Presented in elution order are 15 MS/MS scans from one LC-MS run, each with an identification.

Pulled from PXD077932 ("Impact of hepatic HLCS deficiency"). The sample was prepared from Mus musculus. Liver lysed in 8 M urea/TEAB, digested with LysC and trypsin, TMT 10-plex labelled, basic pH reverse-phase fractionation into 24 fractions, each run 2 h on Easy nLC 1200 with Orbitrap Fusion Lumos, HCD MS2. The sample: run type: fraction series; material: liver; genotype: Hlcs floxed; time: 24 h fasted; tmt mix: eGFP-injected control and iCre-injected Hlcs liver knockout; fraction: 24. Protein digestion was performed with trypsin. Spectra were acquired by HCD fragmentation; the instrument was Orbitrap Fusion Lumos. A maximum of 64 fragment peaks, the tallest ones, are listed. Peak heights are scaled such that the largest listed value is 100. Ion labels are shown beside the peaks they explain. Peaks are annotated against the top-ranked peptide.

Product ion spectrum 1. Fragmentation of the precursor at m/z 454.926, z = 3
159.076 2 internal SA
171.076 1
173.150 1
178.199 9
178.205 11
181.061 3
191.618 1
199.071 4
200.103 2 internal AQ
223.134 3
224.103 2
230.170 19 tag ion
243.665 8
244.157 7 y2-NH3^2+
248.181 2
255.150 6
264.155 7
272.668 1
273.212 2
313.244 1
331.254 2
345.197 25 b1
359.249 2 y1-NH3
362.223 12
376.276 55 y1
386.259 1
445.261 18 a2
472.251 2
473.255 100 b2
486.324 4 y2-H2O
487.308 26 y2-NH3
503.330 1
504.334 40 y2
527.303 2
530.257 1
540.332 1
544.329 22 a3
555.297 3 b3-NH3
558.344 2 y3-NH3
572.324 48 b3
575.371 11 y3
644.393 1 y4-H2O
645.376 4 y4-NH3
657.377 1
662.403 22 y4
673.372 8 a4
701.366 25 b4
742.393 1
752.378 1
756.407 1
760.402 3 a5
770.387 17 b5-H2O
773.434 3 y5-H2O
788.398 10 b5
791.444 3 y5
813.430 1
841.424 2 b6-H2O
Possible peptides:
  (+229.16)-DQVESAQK(+229.16) - 99%

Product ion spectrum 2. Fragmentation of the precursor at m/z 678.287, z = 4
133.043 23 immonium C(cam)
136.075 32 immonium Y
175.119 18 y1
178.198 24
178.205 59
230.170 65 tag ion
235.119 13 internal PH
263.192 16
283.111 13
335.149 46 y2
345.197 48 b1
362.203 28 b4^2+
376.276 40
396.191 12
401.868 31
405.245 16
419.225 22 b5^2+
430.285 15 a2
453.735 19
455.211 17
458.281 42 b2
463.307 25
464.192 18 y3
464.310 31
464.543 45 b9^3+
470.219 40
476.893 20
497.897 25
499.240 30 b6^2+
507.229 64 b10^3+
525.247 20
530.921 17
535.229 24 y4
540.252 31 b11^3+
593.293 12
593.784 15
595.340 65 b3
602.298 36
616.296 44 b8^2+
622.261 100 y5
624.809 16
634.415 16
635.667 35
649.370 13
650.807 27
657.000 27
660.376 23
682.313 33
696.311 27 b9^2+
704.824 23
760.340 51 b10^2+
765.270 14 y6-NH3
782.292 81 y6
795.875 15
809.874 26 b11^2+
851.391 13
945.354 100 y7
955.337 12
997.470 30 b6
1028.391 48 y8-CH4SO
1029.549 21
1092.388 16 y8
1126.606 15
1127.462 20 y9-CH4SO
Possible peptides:
  (+229.16)-DLHQNC(+57.02)PHC(+57.02)QVM(+15.99)YC(+57.02)SAEC(+57.02)R - 99%

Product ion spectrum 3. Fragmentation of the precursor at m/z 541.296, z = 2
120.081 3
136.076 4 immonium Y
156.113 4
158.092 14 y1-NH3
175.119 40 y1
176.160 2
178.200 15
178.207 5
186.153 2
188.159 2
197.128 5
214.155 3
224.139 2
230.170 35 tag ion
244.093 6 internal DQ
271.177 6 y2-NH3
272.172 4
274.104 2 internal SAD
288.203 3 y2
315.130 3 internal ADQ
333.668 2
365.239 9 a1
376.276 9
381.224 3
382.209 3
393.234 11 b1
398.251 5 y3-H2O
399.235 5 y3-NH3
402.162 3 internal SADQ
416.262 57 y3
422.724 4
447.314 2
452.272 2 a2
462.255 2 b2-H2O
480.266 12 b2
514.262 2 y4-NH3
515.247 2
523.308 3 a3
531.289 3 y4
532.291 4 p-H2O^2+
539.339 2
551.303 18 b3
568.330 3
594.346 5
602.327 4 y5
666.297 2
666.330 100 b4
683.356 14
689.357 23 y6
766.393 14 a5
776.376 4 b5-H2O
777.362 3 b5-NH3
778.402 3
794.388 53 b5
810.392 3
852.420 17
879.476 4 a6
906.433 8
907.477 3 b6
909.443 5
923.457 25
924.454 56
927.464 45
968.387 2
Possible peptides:
  (+229.16)-YSADQIR - 99%

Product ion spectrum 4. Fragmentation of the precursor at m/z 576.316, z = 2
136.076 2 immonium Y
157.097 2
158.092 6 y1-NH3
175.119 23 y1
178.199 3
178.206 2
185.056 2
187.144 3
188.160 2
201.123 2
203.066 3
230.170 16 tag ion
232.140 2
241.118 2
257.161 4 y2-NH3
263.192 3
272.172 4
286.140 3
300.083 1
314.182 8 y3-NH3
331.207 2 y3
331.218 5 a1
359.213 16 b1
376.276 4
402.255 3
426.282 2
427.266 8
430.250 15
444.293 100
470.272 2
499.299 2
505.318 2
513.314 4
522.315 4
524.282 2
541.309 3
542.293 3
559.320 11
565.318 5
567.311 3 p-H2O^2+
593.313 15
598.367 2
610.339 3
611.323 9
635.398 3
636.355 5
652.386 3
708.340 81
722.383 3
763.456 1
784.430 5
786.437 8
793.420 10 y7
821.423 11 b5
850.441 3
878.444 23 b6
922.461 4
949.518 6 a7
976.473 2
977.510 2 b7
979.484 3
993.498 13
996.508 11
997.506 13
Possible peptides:
  (+229.16)-EVEAYGVR - 95%

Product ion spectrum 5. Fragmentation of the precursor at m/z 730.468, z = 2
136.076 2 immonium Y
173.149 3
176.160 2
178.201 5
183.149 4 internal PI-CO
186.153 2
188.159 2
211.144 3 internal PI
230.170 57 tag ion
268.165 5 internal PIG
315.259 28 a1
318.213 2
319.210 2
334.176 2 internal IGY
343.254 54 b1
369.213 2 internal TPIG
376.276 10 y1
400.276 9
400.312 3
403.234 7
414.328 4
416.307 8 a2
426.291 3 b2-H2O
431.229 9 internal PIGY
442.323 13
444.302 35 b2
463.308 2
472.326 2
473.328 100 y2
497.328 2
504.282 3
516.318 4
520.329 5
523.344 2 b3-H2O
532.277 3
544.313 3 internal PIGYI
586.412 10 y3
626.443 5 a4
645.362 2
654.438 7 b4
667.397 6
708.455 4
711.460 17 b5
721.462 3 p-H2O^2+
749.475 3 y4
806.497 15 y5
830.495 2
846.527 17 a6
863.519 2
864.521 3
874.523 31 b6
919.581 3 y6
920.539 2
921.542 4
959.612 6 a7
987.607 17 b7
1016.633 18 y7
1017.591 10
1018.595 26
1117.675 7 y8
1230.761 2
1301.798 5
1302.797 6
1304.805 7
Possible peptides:
  (+229.16)-LTPIGYIPK(+229.16) - 99%
Apparently also in the isolation window: (+229.16)-LVPGPVFGSK(+229.16) [z=2] - b2 442.32, y2 463.31, y3 520.33, y4 667.40, y6 863.52, y7 920.54, y8 1017.59

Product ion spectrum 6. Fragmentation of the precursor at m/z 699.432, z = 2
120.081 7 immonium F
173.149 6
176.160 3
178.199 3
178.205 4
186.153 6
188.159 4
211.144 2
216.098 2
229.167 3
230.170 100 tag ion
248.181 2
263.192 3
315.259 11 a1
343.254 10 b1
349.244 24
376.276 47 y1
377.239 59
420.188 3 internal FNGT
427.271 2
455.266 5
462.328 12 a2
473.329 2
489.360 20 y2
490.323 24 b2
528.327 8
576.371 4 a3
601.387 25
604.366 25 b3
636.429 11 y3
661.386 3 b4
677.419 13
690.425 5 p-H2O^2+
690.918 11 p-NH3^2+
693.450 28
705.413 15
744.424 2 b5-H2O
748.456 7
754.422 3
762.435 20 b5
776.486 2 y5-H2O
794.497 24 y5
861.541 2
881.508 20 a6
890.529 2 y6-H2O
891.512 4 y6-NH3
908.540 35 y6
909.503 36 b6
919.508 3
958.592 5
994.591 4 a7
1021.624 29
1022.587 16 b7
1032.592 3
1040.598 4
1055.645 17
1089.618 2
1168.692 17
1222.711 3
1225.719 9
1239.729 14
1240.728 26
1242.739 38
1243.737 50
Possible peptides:
  (+229.16)-LFNGTFLK(+229.16) - 99%

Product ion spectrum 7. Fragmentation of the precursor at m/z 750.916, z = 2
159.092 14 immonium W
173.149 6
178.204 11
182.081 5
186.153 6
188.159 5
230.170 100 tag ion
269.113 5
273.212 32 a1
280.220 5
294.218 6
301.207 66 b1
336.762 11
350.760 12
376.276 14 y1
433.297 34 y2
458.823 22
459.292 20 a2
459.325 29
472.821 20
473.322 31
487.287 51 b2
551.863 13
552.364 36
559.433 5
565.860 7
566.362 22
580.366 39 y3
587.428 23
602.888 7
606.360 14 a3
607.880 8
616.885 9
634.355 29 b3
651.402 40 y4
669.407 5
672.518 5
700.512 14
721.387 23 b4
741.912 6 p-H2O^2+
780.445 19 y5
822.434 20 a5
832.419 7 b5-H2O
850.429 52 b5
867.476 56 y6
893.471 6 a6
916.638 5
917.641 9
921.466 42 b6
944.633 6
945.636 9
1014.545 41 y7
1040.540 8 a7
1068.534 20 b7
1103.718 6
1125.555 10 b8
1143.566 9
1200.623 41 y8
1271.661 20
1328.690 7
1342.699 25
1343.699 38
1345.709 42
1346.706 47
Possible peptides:
  (+229.16)-AWFSEAFGK(+229.16) - 99%

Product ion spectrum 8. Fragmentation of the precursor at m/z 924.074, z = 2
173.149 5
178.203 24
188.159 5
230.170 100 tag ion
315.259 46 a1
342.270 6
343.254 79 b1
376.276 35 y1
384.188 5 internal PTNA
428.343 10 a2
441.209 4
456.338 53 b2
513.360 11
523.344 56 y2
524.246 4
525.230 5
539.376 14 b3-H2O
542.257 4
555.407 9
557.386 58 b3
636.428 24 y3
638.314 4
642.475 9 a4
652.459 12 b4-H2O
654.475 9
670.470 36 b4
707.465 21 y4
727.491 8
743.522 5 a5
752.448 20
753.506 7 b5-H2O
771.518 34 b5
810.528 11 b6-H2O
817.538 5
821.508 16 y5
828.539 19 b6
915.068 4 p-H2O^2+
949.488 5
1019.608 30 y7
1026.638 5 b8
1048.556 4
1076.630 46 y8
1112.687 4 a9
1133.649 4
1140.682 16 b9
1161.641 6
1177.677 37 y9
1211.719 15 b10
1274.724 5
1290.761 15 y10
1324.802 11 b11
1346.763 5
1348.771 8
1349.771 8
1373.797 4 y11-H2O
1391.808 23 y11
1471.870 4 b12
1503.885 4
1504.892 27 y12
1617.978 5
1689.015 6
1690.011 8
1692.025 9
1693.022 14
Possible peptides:
  (+229.16)-IITLTGPTNAIFK(+229.16) - 99%

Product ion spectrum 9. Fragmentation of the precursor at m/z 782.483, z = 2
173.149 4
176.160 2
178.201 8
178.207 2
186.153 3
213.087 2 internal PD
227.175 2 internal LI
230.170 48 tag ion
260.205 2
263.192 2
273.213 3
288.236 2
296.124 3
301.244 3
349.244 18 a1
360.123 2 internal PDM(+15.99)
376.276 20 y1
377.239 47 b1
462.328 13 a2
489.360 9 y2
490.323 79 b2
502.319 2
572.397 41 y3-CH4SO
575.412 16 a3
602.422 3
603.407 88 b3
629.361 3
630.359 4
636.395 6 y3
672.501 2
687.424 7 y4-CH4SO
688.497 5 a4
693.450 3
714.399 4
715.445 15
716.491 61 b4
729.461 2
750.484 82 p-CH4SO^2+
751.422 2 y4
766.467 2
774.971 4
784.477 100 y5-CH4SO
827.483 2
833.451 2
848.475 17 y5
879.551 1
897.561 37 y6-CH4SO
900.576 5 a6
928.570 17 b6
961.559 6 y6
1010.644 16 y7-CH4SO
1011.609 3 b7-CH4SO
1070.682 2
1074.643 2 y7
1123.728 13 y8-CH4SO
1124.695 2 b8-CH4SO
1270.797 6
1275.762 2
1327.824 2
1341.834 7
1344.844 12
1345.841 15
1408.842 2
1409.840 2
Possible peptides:
  (+229.16)-FLILPDM(+15.99)LK(+229.16) - 99%

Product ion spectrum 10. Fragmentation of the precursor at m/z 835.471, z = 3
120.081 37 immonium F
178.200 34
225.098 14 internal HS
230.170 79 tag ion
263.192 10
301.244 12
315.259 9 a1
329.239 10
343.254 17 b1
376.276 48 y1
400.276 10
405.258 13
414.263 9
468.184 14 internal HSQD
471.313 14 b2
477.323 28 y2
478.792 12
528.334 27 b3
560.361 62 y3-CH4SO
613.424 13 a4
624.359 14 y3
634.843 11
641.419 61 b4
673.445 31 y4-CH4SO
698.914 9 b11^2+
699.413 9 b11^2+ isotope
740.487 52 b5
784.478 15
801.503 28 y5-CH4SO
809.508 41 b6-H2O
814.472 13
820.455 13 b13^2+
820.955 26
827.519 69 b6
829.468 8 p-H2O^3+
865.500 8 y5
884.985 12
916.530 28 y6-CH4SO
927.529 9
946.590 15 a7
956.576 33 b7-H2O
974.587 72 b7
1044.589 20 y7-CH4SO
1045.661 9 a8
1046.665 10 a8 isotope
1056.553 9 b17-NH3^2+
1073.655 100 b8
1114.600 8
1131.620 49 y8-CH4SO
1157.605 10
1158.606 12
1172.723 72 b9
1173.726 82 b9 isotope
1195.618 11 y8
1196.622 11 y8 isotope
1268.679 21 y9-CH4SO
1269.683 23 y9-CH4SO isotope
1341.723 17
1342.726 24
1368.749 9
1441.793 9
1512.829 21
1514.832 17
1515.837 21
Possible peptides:
  (+229.16)-LQGLVSFVVHSQDQIM(+15.99)TK(+229.16) - 99%

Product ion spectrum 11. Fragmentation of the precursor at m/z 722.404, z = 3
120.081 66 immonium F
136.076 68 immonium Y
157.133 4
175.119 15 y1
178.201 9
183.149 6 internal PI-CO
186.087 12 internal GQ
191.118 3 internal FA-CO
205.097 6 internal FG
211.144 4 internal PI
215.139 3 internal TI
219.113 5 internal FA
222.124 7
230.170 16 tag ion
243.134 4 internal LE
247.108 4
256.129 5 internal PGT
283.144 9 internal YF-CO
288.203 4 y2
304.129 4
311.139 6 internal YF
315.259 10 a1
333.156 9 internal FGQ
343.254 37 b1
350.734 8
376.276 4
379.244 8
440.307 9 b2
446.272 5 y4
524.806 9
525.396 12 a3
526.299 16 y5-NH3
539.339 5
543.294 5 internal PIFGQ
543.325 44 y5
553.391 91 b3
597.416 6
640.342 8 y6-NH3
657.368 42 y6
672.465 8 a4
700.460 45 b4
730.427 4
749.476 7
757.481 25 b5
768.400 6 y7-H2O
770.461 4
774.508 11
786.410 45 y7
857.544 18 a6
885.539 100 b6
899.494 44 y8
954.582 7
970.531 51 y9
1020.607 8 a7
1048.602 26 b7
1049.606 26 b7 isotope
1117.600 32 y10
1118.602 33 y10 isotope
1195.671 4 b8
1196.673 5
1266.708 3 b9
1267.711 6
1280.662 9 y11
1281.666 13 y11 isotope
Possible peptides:
  (+229.16)-LPIFGQYFALENPGTIR - 99%

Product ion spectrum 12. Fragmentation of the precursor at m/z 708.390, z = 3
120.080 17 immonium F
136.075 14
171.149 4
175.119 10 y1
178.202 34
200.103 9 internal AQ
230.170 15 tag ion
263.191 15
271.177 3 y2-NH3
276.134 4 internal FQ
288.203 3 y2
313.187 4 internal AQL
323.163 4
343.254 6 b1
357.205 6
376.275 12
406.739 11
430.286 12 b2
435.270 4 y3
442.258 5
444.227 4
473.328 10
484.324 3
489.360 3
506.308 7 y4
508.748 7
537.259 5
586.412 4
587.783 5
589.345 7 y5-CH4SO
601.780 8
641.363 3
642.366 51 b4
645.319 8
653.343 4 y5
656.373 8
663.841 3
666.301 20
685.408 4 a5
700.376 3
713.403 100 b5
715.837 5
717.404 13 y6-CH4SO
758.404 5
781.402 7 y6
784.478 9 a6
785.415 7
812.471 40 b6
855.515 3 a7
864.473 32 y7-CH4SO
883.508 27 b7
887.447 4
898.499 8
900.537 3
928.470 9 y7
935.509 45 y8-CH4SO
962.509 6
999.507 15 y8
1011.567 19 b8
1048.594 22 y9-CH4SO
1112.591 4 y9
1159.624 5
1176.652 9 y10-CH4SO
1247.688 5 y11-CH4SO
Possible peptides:
  (+229.16)-LSPDAVAQLAFQM(+15.99)AFLR - 99%

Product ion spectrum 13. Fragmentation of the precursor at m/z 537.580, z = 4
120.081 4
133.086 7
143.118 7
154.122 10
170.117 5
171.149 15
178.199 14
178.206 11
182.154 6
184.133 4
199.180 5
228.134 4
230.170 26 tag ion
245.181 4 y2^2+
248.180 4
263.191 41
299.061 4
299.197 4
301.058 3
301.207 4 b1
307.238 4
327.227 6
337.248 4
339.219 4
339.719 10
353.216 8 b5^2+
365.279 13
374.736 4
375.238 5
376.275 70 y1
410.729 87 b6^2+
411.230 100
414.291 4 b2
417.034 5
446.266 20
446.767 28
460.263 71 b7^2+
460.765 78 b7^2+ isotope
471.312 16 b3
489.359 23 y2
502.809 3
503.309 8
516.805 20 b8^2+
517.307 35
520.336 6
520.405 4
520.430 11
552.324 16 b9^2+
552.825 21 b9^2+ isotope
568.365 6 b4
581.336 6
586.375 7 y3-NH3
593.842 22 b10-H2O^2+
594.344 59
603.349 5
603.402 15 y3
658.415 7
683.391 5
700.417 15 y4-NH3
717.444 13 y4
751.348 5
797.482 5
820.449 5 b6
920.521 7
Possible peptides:
  (+229.16)-AIGPHDVLATLLNNLK(+229.16) - 99%

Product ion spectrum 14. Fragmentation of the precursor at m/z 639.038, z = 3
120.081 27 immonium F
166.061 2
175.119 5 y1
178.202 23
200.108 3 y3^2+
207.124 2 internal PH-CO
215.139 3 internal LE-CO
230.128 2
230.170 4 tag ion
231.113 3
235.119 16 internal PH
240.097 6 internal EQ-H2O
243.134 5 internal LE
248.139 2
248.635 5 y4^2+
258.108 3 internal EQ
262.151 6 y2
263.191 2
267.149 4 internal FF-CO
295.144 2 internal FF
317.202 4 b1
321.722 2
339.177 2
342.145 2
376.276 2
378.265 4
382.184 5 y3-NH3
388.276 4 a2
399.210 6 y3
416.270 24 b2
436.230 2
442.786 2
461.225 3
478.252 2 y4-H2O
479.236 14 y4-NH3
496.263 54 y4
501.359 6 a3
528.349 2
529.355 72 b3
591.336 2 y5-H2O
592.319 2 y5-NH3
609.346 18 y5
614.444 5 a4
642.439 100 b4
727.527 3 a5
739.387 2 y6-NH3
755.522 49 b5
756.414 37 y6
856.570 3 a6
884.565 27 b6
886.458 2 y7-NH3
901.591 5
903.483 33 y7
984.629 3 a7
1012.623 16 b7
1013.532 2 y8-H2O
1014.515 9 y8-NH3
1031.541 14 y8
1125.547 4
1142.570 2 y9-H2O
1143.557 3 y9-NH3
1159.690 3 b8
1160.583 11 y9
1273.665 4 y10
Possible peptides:
  (+229.16)-SVLLLEQFFLPHSR - 99%

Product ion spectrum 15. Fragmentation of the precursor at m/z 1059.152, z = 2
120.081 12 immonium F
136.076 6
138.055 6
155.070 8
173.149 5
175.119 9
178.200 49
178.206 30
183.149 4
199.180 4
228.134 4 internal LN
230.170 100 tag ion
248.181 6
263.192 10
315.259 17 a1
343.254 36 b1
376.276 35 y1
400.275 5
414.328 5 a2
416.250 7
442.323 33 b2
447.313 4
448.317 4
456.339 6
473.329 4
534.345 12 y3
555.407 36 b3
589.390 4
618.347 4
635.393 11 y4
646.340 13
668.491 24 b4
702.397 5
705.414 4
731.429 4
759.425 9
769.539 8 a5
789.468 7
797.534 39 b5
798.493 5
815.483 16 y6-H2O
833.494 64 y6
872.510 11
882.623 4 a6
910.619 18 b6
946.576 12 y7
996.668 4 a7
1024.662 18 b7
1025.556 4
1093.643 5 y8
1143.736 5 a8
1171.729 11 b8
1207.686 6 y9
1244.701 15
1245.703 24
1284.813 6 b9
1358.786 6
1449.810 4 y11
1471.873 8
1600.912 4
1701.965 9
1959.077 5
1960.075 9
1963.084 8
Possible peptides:
  (+229.16)-LVLLELNFLPTTGTK(+229.16) - 99%